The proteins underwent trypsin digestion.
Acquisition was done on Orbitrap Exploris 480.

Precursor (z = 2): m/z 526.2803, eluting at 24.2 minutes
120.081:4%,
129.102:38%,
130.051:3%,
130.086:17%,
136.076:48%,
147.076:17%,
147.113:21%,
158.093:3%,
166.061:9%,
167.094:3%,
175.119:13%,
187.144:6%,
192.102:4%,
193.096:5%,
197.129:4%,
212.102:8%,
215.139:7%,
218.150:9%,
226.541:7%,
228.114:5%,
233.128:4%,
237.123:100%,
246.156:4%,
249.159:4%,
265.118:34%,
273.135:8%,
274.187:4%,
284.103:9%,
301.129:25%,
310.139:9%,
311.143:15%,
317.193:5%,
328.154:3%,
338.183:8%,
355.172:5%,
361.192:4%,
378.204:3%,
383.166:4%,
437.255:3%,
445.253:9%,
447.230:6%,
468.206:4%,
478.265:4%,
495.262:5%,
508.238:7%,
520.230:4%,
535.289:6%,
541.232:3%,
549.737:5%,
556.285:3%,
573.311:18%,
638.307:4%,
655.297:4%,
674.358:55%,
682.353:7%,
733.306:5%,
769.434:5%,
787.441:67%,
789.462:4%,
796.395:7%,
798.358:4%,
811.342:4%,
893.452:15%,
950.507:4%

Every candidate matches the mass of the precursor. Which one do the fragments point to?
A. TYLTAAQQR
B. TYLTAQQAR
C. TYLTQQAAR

Selected: C, TYLTQQAAR. Matches (b and y ions) = 7 for A, 8 for B and 10 for C.

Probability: 99%
Fragment assignments:
- 237.123: a2
- 787.441: y7
- 674.358: y6
- 136.076: Y immonium
- 265.118: b2
- 573.311: y5
- 175.119: y1
- 445.253: y4
- 215.139: internal-LT
- 187.144: internal-LT-CO
- 317.193: y3
- 769.434: y7-H2O
- 246.156: y2
- 950.507: y8
- 197.129: internal-LT-H2O
- 378.204: b3
- 556.285: y5-NH3
- 158.093: y1-NH3